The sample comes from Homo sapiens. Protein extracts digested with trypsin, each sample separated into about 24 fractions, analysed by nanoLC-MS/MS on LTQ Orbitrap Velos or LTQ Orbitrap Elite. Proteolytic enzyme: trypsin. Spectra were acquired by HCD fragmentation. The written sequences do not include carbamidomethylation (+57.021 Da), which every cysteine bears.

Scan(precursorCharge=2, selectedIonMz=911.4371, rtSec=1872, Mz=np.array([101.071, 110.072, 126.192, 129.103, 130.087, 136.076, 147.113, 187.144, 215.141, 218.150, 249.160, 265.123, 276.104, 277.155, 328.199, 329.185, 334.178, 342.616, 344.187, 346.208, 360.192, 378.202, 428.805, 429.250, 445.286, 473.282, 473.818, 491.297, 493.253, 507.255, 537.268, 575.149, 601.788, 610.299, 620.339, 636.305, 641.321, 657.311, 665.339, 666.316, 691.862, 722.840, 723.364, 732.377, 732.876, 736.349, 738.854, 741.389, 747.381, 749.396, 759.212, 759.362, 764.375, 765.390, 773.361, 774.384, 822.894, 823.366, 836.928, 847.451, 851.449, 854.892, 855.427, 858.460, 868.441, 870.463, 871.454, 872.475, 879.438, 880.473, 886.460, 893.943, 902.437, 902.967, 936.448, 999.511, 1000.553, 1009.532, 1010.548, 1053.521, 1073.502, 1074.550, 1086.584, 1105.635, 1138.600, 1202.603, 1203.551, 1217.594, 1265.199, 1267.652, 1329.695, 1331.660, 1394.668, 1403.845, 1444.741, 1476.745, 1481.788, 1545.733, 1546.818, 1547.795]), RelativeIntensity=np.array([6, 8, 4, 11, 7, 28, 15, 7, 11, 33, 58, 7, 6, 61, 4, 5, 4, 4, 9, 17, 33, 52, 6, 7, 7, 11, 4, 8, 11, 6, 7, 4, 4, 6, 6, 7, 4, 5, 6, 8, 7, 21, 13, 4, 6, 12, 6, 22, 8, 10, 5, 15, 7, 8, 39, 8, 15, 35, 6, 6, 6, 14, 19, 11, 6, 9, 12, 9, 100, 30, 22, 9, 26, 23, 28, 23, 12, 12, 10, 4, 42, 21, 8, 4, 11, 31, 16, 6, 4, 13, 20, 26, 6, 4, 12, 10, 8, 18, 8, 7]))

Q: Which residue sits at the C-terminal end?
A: That is lysine (K).

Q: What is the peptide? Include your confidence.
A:
1. LYTLEEHLSNEM[Oxidation]QAK (prob. 0.99)

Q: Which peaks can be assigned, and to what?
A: [(147.11, "y1"), (218.15, "y2"), (346.21, "y3"), (493.25, "y4"), (823.37, "y7"), (936.45, "y8"), (1073.50, "y9"), (601.79, "y10++"), (722.84, "y12++"), (1545.73, "y13"), (773.36, "y13++"), (854.89, "y14++"), (277.16, "b2"), (378.20, "b3"), (620.34, "b5"), (999.51, "b8"), (129.10, "y1-H2O"), (130.09, "y1-NH3"), (328.20, "y3-H2O"), (329.19, "y3-NH3"), (759.36, "y7-CH4SO"), (822.89, "y14-CH4SO++"), (360.19, "b3-H2O"), (473.28, "b4-H2O"), (249.16, "a2"), (879.44, "parent-CH4SO++"), (902.44, "parent-H2O++"), (187.14, "TL-CO internal"), (215.14, "TL internal"), (276.10, "M[Oxidation]Q internal"), (101.07, "Q immonium"), (110.07, "H immonium"), (136.08, "Y immonium")]

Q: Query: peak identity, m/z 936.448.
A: You are looking at y8 at m/z 936.448, which corresponds to the last 8 residues (LSNEMQAK), charge 1+.

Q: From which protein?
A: Rho-associated protein kinase 2 (ROCK2, O75116), residues 449 to 463.

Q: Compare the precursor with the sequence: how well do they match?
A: The theoretical value, m/z 911.4380, yields a relative error of -1.0 ppm.

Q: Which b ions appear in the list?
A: b2, b3, b5 and b8.